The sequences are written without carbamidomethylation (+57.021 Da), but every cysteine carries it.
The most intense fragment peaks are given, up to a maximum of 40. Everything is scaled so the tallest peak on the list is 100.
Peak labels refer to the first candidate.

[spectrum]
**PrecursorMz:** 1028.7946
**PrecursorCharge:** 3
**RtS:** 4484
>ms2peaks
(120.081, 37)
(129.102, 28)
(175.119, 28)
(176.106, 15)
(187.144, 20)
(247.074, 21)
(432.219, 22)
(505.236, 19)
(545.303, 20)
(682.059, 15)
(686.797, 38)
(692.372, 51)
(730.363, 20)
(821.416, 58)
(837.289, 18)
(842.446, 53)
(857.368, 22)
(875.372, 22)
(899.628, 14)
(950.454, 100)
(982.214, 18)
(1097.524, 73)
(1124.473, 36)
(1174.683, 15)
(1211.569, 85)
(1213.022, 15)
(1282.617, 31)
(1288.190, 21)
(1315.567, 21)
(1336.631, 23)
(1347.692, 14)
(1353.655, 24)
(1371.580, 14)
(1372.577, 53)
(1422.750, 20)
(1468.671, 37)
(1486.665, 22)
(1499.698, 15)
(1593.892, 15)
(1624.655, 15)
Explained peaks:
  120.081 imm F
  175.119 y1+
  247.074 int(MD)
  432.219 y3+
  545.303 y4+
  686.797 b12++
  692.372 y5+
  821.416 y6+
  857.368 b7-H2O+
  875.372 b7+
  950.454 y7+
  1097.524 y8+
  1211.569 y9+
  1282.617 y10+
  1315.567 b11+
  1336.631 y11-NH3+
  1353.655 y11+
  1372.577 b12+
  1468.671 y12+
Peptide call: FTLDCTHPVEDGIMDAANFEQ(deam)FLQER
Posterior probability: 0.99
Modified residues: deamidation on Q21
Calculated monoisotopic mass: 3083.3641 Da
From protein: Large ribosomal subunit protein eL22 (RPL22, P35268)
Organism: Homo sapiens
Order not shown by the fragments: F1-H7, P8-D11, I13-M14, Q24-E25

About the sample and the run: The material is from Homo sapiens. Sample conditions: clinical group: histologically normal; time: fetal; material: ovary; extract: basic reversed-phase peptide fractionation; method: basic reversed-phase fractionation, LTQ Orbitrap Elite; fraction: 24. Digestion: trypsin. For these spectra the fragmentation method was HCD.